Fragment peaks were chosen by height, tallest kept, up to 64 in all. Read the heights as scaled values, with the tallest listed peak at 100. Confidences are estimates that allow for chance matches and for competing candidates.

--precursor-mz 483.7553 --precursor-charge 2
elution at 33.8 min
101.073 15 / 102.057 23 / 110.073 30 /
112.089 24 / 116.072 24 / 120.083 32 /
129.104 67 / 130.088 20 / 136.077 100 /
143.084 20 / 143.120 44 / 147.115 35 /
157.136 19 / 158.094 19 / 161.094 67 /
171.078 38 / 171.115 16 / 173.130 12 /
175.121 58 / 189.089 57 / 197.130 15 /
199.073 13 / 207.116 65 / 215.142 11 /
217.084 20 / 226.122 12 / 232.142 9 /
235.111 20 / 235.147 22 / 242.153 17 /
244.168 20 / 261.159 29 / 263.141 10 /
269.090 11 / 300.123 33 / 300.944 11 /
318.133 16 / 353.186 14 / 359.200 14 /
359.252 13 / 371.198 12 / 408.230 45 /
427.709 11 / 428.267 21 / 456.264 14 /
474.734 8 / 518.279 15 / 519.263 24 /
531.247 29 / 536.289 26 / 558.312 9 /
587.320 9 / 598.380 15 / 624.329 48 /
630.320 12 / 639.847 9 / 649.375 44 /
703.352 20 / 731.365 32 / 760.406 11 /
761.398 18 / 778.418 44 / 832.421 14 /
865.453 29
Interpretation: TSEIQFNK, probability 0.99
Calculated mass: 965.4818 Da; Mass error: +14.7 ppm; Share of listed intensity explained: 44%; Order taken from the database: none
Ions assigned: immonium Q = 101.07, immonium E = 102.06, immonium F = 120.08, y1-H2O = 129.10, y1-NH3 = 130.09, y1 = 147.12, a2 = 161.09, b2-H2O = 171.08, b2 = 189.09, y2 = 261.16, b3-H2O = 300.12, b3 = 318.13, EIQ-H2O internal = 353.19, EIQ internal = 371.20, y3 = 408.23, y4-H2O = 518.28, y4-NH3 = 519.26, y4 = 536.29, y5 = 649.38, y6-H2O = 760.41, y6-NH3 = 761.40, y6 = 778.42, y7 = 865.45

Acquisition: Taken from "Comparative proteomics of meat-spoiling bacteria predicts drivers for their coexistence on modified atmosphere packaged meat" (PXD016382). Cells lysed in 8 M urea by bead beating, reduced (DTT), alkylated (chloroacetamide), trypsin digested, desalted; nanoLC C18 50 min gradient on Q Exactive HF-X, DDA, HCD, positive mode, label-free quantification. Sample details: material: bacterial cells; medium: meat simulation medium; time: exponential growth phase. Proteins were cut into peptides with trypsin. Data were collected with HCD fragmentation on Q Exactive HF-X.